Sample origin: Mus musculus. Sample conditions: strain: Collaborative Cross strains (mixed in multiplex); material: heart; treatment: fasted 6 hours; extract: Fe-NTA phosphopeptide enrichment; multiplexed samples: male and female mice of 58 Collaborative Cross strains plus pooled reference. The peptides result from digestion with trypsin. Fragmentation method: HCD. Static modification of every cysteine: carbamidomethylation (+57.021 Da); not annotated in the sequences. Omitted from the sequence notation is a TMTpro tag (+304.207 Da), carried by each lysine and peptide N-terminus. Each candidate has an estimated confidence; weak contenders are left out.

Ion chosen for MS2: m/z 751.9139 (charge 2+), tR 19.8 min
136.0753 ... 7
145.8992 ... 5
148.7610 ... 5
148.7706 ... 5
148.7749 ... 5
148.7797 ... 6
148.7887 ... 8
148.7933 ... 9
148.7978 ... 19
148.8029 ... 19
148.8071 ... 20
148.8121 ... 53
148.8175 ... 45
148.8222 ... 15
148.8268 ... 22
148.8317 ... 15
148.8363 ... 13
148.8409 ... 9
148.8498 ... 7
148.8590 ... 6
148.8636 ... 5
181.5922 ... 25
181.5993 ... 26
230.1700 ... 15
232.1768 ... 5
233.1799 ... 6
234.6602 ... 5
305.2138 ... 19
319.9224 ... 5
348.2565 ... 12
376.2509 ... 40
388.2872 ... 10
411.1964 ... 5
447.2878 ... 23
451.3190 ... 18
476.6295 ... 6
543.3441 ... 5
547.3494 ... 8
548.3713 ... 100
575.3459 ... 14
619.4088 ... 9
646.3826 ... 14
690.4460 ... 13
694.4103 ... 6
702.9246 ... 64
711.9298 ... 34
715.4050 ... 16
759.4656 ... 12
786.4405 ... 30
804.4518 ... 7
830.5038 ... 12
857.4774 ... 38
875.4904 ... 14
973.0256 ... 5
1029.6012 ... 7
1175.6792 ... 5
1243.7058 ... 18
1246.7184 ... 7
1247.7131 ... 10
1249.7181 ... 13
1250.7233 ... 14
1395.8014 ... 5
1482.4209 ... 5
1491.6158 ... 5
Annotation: 451.3190 is y1, 548.3713 is y2, 619.4088 is y3, 690.4460 is y4, 376.2509 is b1, 447.2878 is b2, 575.3459 is b3, 646.3826 is b4, 759.4656 is y5-H3PO4, 830.5038 is y6-H3PO4, 1029.6012 is y8-H3PO4, 715.4050 is b5-H3PO4, 786.4405 is b6-H3PO4, 857.4774 is b7-H3PO4, 348.2565 is a1, 547.3494 is a3, 702.9246 is parent-H3PO4 2+, 305.2138 is intact tag
What it could be:
* AAQAS(ph)AAPK 0.99
Modifications: phosphorylation on S5
Calculated mass: 1501.8151 Da
Precursor error: -1.2 ppm
Cleavages seen: 8 of 8
From protein: ATP synthase F(1) complex catalytic subunit beta, mitochondrial (Atp5f1b, P56480)
Order taken from the database: none